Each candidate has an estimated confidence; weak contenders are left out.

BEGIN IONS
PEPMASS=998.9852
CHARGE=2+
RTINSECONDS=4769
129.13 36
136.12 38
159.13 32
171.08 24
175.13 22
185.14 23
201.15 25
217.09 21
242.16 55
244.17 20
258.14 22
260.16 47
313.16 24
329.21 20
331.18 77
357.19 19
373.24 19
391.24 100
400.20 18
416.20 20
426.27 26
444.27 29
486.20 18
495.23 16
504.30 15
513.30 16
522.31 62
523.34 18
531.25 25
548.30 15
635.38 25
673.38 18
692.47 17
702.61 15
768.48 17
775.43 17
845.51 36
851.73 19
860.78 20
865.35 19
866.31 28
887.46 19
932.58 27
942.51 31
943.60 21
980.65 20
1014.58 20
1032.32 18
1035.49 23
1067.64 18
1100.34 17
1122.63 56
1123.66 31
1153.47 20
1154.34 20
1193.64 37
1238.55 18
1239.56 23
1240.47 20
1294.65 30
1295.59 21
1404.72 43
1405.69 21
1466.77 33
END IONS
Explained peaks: 391.24 is y3 | 522.31 is y4 | 635.38 is y5 | 845.51 is y7 | 932.58 is y8 | 1035.49 is y9 | 1122.63 is y10 | 1193.64 is y11 | 1294.65 is y12 | 1466.77 is y14 | 260.16 is b3 | 331.18 is b4 | 444.27 is b5 | 531.25 is b6 | 129.13 is y1-H2O | 373.24 is y3-H2O | 504.30 is y4-H2O | 171.08 is b2-H2O | 242.16 is b3-H2O | 313.16 is b4-H2O | 426.27 is b5-H2O | 513.30 is b6-H2O | 416.20 is a5 | 523.34 is y4 iso1 | 1123.66 is y10 iso1 | 1295.59 is y12 iso1
Putative IDs:
#1 STAALSGDTASCSPIIMPFK: 99%
Modifications: none; Elemental formula: C86H141N21O29S2; Precursor mass error: -4.4 ppm; Intensity explained: 53%; Protein: Ensconsin (Map7, O88735); Protein positions: 242-261; Neutral mass: 1995.956 Da

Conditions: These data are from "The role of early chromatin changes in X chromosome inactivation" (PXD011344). Source organism: Mus musculus. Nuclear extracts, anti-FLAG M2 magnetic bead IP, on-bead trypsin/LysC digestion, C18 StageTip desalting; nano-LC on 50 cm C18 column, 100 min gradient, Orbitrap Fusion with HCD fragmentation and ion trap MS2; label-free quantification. Sample conditions: strain: TX1072 female embryonic stem cell line or derived clone; material: embryonic stem cell nuclear extract; extract: anti-FLAG immunoprecipitation, on-bead digest. For digestion, trypsin was used. Measured on Orbitrap Fusion (HCD). Expect fragment mass errors of up to 0.5 m/z.